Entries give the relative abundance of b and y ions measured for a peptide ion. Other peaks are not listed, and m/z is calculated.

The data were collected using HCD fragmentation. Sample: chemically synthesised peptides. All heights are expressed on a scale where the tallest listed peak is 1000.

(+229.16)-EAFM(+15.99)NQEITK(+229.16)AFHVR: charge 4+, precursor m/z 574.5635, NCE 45
```
[175.12:270] = y1
[206.13:30] = y3++
[274.19:70] = y2
[359.21:430] = b1
[411.25:100] = y3
[430.25:1000] = b2
[493.81:70] = y6++
[544.33:210] = y7++
[558.31:70] = y4
[577.32:990] = b3
[600.87:190] = y8++
[629.35:110] = y5
[665.40:110] = y9++
[724.35:110] = b4
[729.42:20] = y10++
[838.40:30] = b5
[1087.66:20] = y7
```

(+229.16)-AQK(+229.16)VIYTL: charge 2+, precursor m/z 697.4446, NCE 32
```
[233.15:70] = y2
[301.21:90] = b1
[396.21:20] = y3
[443.30:470] = b4++
[499.84:1000] = b5++
[581.37:830] = b6++
[631.90:510] = b7++
[786.52:20] = b3
[885.59:30] = b4
[965.62:20] = y6
[998.68:30] = b5
[1093.68:20] = y7
```

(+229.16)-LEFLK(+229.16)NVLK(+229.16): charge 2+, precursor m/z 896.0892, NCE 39
```
[343.25:500] = b1
[376.28:1000] = y1
[472.30:760] = b2
[489.36:500] = y2
[530.37:140] = y5++
[545.36:90] = b5++
[586.91:80] = y6++
[588.43:170] = y3
[602.38:320] = b6++
[619.37:490] = b3
[651.91:270] = b7++
[660.44:270] = y7++
[702.47:440] = y4
[708.45:180] = b8++
[724.97:270] = y8++
[732.45:330] = b4
[1059.73:270] = y5
[1089.71:250] = b5
[1172.81:100] = y6
[1203.75:290] = b6
[1302.82:200] = b7
[1319.88:130] = y7
[1415.90:170] = b8
[1448.92:110] = y8
```

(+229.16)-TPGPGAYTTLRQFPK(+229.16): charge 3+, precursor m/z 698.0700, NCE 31
```
[331.22:667] = b1
[473.33:222] = y2
[804.46:111] = y12++
[881.50:1000] = y14++
```

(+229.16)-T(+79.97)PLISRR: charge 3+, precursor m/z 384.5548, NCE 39
```
[166.11:20] = y2++
[175.12:1000] = y1
[209.63:70] = y3++
[266.17:120] = y4++
[322.71:80] = y5++
[331.22:470] = y2
[371.24:640] = y6++
[411.18:240] = b1
[418.25:240] = y3
[508.24:50] = b2
[531.34:160] = y4
[621.32:60] = b3
[644.42:70] = y5
[741.47:30] = y6
```

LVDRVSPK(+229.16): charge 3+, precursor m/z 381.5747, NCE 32
```
[213.16:40] = b2
[237.17:130] = y2++
[242.65:20] = b4++
[376.28:240] = y1
[408.27:310] = y5++
[465.78:880] = y6++
[473.33:340] = y2
[484.29:70] = b4
[515.32:1000] = y7++
[560.36:100] = y3
[583.36:30] = b5
[659.43:80] = y4
[670.39:30] = b6
```

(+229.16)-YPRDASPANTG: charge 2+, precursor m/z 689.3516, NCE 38
```
[177.09:210] = y2
[291.13:60] = y3
[393.23:310] = b1
[416.73:80] = b5++
[459.22:190] = y5
[460.25:150] = b6++
[508.77:100] = b7++
[544.29:280] = b8++
[546.25:30] = y6
[601.31:1000] = b9++
[651.84:210] = b10++
[761.41:120] = b4
[832.45:30] = b5
[919.48:130] = b6
[985.47:430] = y10
[1087.57:130] = b8
[1201.62:130] = b9
```

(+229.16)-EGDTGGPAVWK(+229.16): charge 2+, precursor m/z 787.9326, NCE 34
```
[359.21:210] = b1
[376.28:590] = y1
[416.23:80] = b2
[531.26:1000] = b3
[562.36:680] = y2
[632.31:150] = b4
[661.42:160] = y3
[689.33:140] = b5
[746.35:310] = b6
[829.51:190] = y5
[914.44:390] = b8
[943.56:220] = y7
[1013.51:490] = b9
[1044.60:570] = y8
[1199.59:150] = b10
[1216.65:220] = y10
```

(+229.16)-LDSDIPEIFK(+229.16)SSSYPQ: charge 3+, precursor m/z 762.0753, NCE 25
```
[147.08:40] = y1
[244.13:680] = y2
[407.19:80] = y3
[660.34:50] = b4
[668.29:20] = y6
[773.42:130] = b5
[808.97:140] = b10++
[852.48:60] = b11++
[896.00:70] = b12++
[939.52:210] = b13++
[999.52:60] = b7
[1021.05:1000] = b14++
[1025.55:20] = y7
[1112.60:20] = b8
[1172.61:40] = y8
```

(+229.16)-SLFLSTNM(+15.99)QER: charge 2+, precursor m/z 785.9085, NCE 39
```
[175.12:1000] = y1
[304.16:90] = y2
[317.20:1000] = b1
[430.29:800] = b2
[432.22:230] = y3
[577.35:890] = b3
[690.44:580] = b4
[777.47:290] = b5
[878.52:120] = b6
[992.56:190] = b7
[994.46:30] = y8
```